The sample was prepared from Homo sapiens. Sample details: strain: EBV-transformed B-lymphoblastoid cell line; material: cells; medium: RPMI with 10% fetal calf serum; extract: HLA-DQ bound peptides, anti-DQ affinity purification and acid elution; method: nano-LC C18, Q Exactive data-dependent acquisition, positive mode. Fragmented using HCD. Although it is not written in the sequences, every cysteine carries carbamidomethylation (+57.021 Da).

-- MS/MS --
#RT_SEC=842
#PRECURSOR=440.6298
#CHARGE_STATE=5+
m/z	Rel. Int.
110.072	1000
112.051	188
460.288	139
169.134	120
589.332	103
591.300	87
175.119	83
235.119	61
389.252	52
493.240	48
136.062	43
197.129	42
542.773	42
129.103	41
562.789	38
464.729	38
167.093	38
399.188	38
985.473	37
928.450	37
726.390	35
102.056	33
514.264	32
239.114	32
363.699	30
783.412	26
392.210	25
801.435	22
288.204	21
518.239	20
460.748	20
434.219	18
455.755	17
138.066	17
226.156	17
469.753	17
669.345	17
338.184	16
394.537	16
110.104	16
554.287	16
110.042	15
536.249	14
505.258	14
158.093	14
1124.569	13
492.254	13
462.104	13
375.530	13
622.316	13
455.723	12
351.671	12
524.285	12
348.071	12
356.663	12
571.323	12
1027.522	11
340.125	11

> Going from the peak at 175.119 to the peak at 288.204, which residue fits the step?
The observed gap, 113.085, agrees with the residue mass of leucine or isoleucine (L/I), 113.084.

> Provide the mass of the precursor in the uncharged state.
Using (m/z − 1.00728) × 5, the mass is 2198.113 Da.

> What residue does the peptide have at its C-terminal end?
That is arginine (R).

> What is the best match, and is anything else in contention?
#1 HPKTHVTHHPVSDHEATLR | 99%

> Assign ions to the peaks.
110.072	imm(H)
460.288	y4
169.134	internal PV-CO
589.332	y5
175.119	y1
235.119	b2
389.252	y3
197.129	internal PV
562.789	y10²⁺
464.729	y8²⁺
399.188	internal PVSD
928.450	y8
726.390	y6
102.056	imm(E)
514.264	y9²⁺
239.114	internal TH
363.699	y6²⁺
801.435	b7
288.204	y2
460.748	b8-H2O²⁺
226.156	internal PK
469.753	b8²⁺
338.184	internal THV
536.249	internal PVSDH
505.258	y9-H2O²⁺
158.093	y1-NH3
1124.569	y10
375.530	y10³⁺
622.316	y11-H2O²⁺
455.723	y8-H2O²⁺
571.323	y5-H2O
1027.522	y9
340.125	internal SDH

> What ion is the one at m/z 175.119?
The peak at m/z 175.119 is y1: the last residue (R), charge 1+.

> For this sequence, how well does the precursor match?
theoretical_mz=440.6291; error=+1.5 ppm.

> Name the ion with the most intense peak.
At m/z 110.072 the ion is imm(H), which denotes the immonium ion of histidine.